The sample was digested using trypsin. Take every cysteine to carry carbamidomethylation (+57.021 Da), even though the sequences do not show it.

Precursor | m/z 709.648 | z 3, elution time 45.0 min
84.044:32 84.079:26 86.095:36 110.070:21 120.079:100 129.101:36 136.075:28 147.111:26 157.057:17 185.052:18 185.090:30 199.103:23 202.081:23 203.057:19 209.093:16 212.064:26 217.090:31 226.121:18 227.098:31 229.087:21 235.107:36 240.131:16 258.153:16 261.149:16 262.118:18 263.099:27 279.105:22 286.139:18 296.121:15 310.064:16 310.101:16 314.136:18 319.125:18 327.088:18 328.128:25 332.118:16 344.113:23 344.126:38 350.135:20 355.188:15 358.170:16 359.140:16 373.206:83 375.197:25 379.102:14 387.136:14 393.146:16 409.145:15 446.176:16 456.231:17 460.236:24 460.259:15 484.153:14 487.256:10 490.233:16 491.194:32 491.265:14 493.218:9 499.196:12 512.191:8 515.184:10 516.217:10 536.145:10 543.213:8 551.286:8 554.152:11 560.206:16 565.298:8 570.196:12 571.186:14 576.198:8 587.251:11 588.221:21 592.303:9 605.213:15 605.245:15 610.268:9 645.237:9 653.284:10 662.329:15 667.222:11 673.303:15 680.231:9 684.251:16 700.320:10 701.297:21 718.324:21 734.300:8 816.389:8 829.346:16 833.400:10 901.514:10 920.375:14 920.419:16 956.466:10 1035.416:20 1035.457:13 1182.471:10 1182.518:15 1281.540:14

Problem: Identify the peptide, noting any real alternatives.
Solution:
* NNDFNIQVFDSDEESPEK [0.99]

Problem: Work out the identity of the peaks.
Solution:
immonium E-H2O	84.044
immonium K-NH3	84.079
immonium L/I	86.095
immonium F	120.079
y(1)-H2O	129.101
y(1)	147.111
b(2)-NH3	212.064
b(2)	229.087
y(2)-H2O	258.153
y(5)-H2O²⁺	286.139
internal ESP-H2O	296.121
internal ESP	314.136
b(3)-NH3	327.088
internal FDS-H2O	332.118
b(3)	344.126
internal FDS	350.135
y(3)-H2O	355.188
y(3)	373.206
internal FNI	375.197
y(4)	460.236
internal DFNI	490.233
b(4)	491.194
b(5)-NH3	588.221
b(5)	605.245
b(6)-H2O	700.320
b(6)-NH3	701.297
b(6)	718.324
b(7)-NH3	829.346
y(8)	920.375
y(9)	1035.416
y(10)	1182.471
y(11)	1281.540